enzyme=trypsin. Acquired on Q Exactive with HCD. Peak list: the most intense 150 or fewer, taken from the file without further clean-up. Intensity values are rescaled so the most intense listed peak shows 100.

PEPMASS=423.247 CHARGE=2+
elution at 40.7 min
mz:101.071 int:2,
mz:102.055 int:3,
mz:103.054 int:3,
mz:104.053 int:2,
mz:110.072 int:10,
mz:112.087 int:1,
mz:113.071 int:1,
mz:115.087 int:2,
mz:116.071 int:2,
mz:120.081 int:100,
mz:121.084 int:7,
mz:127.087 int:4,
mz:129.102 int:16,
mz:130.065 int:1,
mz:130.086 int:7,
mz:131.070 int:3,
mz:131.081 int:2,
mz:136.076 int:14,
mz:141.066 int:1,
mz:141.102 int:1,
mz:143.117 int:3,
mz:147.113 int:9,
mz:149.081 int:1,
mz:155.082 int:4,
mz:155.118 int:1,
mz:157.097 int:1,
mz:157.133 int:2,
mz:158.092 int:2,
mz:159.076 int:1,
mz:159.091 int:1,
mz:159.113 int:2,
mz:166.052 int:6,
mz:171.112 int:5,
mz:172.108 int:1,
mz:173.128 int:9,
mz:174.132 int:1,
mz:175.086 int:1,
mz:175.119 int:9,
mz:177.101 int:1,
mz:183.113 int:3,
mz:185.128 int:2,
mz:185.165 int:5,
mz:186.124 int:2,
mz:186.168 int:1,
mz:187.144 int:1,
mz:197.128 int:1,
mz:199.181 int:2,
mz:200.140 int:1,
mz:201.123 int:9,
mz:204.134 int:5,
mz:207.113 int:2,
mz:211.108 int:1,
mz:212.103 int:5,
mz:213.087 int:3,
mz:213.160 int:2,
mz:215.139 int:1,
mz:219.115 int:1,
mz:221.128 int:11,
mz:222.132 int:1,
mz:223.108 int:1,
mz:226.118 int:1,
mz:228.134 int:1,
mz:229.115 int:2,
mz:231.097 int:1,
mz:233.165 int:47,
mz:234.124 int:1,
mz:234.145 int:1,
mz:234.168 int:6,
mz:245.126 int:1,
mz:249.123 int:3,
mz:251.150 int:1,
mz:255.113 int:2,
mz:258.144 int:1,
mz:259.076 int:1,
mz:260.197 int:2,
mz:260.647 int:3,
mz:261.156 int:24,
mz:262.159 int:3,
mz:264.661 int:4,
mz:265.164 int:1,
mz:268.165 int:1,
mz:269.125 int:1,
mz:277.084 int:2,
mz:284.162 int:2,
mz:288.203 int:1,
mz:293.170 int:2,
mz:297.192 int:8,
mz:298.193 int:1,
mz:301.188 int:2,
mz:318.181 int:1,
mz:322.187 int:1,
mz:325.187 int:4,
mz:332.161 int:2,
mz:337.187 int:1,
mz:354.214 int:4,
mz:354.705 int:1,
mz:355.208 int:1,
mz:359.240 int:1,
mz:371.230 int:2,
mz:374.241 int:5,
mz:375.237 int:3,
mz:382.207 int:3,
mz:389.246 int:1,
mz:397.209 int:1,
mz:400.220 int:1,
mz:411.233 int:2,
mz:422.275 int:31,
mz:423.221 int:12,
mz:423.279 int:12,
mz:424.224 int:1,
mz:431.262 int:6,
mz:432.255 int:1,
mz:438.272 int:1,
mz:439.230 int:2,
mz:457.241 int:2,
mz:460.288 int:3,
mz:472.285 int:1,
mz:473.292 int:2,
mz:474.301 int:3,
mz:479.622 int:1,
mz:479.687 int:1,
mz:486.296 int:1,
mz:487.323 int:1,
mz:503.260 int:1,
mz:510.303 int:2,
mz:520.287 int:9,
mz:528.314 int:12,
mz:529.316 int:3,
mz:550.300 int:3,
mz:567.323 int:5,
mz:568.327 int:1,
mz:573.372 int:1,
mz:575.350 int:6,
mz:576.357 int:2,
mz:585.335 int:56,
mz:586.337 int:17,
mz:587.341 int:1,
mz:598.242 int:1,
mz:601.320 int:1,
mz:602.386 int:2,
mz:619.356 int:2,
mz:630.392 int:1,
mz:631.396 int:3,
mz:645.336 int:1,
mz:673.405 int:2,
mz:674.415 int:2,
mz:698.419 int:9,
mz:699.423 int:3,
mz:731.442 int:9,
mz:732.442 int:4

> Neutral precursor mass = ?
First m/z − 1.00728, then × 2: 844.479 Da.

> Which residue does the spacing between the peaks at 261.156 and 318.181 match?
The interval measures 57.025 and matches glycine (G), residue mass 57.021.

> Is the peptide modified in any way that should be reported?
No, none to report.

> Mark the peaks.
120.081  immonium F
585.335  b6
233.165  a2
261.156  b2
586.337  b6 isotope
129.102  y1-H2O
528.314  y6
147.113  y1
698.419  y8
130.086  y1-NH3
121.084  immonium F isotope
431.262  y5
234.168  a2 isotope
212.103  int. GPG
204.134  y2
171.112  int. LG
374.241  y4
567.323  b6-H2O
155.082  int. GP
264.661  y6 2+
127.087  int. GP-CO
325.187  int. LGPG
699.423  y8 isotope
143.117  int. LG-CO
529.316  y6 isotope
382.207  int. PGLGG
262.159  b2 isotope
186.124  y2-H2O
293.170  y7 2+
568.327  b6-H2O isotope
587.341  b6 2nd isotope
268.165  int. LGP
228.134  int. GLG
318.181  b3
265.164  y6 2+ isotope

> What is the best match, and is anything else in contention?
FLGPGLGGK (confidence 99%)

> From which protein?
Transcription factor E2-alpha (TCF3, P15923), residues 93 to 101.

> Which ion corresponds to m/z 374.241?
For m/z 374.241, the assignment is y4: the last 4 residues (LGGK), charge 1+.